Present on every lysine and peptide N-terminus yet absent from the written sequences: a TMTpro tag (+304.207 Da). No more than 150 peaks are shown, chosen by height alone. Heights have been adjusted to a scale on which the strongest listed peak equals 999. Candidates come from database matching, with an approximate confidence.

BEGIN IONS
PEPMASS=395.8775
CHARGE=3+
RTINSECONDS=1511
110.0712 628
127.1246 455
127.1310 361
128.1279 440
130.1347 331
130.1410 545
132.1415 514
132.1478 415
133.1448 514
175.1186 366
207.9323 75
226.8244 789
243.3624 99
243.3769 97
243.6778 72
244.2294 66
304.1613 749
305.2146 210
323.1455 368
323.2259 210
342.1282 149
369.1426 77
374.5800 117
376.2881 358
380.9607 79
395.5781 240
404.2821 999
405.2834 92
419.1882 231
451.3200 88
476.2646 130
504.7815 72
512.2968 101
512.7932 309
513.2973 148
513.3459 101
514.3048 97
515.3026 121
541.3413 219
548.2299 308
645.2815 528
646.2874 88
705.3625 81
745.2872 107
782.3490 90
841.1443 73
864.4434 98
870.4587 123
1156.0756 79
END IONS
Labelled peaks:
175.1186,y1 +R
304.1613,y2 +E
419.1882,y3 +D
548.2299,y4 +E
645.2815,y5 +P
323.1455,y5^2
782.3490,y6 +H
404.2821,b1 +V
541.3413,b2 +H
376.2881,a1
513.3459,a2
342.1282,PED internal
110.0712,imm. H
305.2146,cleaved tag
127.1246,reporter
127.1310,reporter
128.1279,reporter
130.1347,reporter
130.1410,reporter
132.1415,reporter
132.1478,reporter
133.1448,reporter
405.2834,b1 isotope
646.2874,y5 isotope
Proposed peptide: VHPEDER
Posterior probability: 0.99
PTMs: only the fixed ones
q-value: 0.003
Protein match: Valine--tRNA ligase (valS, Q6MQK8)
Protein positions: 234-240
Organism: Bdellovibrio bacteriovorus
Specificity: one end was not made by the enzyme

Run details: The digest was prepared with trypsin. The data come from Orbitrap Fusion Lumos.